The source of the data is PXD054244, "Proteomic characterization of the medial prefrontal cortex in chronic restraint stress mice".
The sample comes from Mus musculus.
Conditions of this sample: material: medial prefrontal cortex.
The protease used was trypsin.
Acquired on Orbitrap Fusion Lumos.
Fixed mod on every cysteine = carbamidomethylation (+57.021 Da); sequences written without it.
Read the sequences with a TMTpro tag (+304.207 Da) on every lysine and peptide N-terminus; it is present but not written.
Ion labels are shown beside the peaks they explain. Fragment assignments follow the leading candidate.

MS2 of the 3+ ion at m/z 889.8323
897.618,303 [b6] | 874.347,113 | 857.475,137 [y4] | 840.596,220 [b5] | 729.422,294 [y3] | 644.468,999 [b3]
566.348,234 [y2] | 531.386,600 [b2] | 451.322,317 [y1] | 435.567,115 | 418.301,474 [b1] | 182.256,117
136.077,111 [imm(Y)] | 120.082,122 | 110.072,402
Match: LILPVGPAGGNQM[Oxidation]LEQYDK [99%]
Mods: oxidation on M13; Chemical formula: C107[13C]14H197N25[15N]4O35S; Calculated monoisotopic mass: 2666.4599 Da; Intensity explained: 81%; Order not shown by the fragments: P4-V5, P7-E15